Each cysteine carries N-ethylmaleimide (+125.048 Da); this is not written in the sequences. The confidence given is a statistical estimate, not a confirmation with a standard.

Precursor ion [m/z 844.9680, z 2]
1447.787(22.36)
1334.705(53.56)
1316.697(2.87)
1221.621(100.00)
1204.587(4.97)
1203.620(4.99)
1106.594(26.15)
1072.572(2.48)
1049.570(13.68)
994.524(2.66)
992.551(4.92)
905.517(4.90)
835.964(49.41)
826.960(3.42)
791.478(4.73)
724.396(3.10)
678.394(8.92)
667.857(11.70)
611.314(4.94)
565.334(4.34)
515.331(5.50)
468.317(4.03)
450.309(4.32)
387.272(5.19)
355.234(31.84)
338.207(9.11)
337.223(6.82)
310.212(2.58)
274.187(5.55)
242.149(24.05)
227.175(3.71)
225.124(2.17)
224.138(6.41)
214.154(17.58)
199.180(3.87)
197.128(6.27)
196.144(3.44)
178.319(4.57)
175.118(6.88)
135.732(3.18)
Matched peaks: 1221.621 is y11, 1334.705 is y12, 835.964 is precursor-H2O++, 355.234 is b3, 1106.594 is y10, 242.149 is b2, 1447.787 is y13, 214.154 is a2, 1049.570 is y9, 667.857 is y12++, 338.207 is b3-NH3, 678.394 is y5, 175.118 is y1, 337.223 is b3-H2O, 224.138 is b2-H2O, 274.187 is y2, 515.331 is y4, 387.272 is y3, 1203.620 is y11-H2O, 1204.587 is y11-NH3, 611.314 is y11++, 992.551 is y8, 905.517 is y7, 791.478 is y6, 565.334 is b5-H2O, 450.309 is b4-H2O, 468.317 is b4, 199.180 is int(LL-CO), 227.175 is int(LL), 724.396 is y13++, 1316.697 is y12-H2O, 994.524 is b10-NH3, 225.124 is b2-NH3
Top hit: QLLLN(+0.98)GGSNLYQIVR [favoured] or QLLLN(+0.98)GGSNLYQLVR [outside chance]
Mass alone cannot separate the I and L versions.

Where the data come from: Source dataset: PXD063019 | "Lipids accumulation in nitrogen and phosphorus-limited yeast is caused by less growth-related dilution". Organisms in this study: Yarrowia lipolytica and Rhodotorula toruloides. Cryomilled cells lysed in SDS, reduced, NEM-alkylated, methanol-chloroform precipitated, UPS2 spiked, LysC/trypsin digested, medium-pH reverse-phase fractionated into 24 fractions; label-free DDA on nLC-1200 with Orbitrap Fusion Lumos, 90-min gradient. Sample conditions: strain: IFO0880; material: cells; method: label-free data-dependent acquisition, Orbitrap Fusion Lumos. The digestion used trypsin. Fragmentation technique: HCD.